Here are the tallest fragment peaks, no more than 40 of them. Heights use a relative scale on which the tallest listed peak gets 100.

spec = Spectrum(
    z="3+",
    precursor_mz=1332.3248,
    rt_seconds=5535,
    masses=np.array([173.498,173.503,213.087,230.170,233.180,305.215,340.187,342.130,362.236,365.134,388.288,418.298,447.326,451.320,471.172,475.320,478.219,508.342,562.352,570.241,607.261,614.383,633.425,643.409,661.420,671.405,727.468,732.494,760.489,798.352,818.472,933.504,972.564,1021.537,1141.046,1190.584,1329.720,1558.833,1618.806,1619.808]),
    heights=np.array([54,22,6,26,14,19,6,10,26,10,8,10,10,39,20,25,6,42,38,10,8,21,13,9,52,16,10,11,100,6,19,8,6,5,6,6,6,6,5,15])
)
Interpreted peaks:
- 451.320: y1
- 508.342: y2
- 671.405: y3
- 818.472: y4
- 933.504: y5
- 1618.806: y11
- 362.236: b1
- 475.320: b2
- 562.352: b3
- 661.420: b4
- 760.489: b5
- 972.564: b7
- 1329.720: b10
- 643.409: b4-18
- 447.326: a2
- 633.425: a4
- 732.494: a5
- 213.087: PD internal
- 340.187: PLE internal
- 342.130: PDE internal
- 471.172: PDEE internal
- 570.241: PDEEV internal
- 305.215: intact tag
Proposed peptides:
1. [TMTpro]-GLSVVPDEEVIDM[Oxidation]YEGSHVPLEQMSDFYGK[TMTpro], more likely than not
2. [TMTpro]-GLSVVPDEEVIDMYEGSHVPLEQM[Oxidation]SDFYGK[TMTpro], less likely
The fragments leave the site open.
Species: Rattus norvegicus | Observed mass: 3993.953 Da

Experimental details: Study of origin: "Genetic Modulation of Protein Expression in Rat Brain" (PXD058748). Sampled organism(s): Rattus norvegicus. The sample: material: whole brain. Protease used: trypsin. MS instrument: Orbitrap Fusion | fragmentation: HCD.